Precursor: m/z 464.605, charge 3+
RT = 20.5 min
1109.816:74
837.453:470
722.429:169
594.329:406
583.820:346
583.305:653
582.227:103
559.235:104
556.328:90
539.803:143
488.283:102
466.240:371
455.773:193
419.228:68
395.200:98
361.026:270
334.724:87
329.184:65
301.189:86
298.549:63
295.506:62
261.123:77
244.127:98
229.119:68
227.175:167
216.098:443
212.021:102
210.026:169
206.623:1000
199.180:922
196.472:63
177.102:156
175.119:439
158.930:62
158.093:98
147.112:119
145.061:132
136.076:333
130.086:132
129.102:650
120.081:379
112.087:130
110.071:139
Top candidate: LLSGAIDKKAYGR
Estimated confidence: 99%
Modified residues: none
Molecular formula: C62H106N18O18
Calculated monoisotopic mass: 1390.7932 Da
Matched intensity: 44%
Peak annotations:
imm. R-NH3	112.087
imm. Y	136.076
y1-NH3	158.093
y1	175.119
a2	199.180
internal-SGA	216.098
b2	227.175
internal-LSGA	329.184
y3	395.200
y7^2+	419.228
y4	466.240
y10^2+	539.803
y5	594.329
y6	722.429
y7	837.453

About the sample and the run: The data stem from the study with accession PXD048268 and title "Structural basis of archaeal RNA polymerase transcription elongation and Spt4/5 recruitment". The sample was taken from Pyrococcus furiosus. Peptides were generated by digestion with trypsin. The instrument in this experiment was Q Exactive HF.